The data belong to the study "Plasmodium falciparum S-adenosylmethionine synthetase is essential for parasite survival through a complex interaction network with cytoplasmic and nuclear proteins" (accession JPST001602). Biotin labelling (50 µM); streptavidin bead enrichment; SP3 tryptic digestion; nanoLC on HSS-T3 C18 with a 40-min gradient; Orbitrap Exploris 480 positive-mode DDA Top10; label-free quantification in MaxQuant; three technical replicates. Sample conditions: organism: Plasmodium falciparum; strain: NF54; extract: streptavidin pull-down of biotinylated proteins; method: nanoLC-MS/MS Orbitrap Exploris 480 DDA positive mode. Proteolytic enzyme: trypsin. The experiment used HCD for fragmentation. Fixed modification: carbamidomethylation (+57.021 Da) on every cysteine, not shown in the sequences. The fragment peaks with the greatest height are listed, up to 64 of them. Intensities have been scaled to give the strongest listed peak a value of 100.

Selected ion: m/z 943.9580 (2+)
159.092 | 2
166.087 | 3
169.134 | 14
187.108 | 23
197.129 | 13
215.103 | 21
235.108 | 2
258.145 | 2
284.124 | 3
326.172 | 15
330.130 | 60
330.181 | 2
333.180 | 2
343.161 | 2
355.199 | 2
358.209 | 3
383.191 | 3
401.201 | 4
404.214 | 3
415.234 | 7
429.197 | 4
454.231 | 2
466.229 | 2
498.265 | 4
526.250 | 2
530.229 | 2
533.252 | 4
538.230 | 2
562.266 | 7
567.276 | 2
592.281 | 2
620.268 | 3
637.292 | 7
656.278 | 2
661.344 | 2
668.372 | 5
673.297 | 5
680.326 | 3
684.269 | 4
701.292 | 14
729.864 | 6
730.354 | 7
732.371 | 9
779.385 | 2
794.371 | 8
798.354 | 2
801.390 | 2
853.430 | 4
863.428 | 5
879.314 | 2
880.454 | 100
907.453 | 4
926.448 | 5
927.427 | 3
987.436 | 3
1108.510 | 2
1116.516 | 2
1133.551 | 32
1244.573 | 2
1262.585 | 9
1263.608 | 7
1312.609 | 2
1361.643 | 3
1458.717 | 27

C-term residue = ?
Lysine, symbol K.

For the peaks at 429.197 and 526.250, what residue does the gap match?
For a gap of 97.053, the match is proline (P), with residue mass 97.053.

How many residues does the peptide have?
Length: 17 residues.

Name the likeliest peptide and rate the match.
DVDVPVEPEINFEAADK
Certainty: 99%

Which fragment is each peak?
  169.134 internal VP-CO
  187.108 a2
  197.129 internal VP
  215.103 b2
  326.172 internal PVE
  330.130 b3
  333.180 y3
  401.201 a4
  404.214 y4
  429.197 b4
  454.231 y8++
  526.250 b5
  533.252 y5
  567.276 y10++
  680.326 y6
  729.864 y13++
  779.385 y14++
  794.371 y7
  907.453 y8
  1116.516 y10-NH3
  1133.551 y10
  1244.573 y11-H2O
  1262.585 y11
  1361.643 y12
  1458.717 y13

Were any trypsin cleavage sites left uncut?
No site was missed.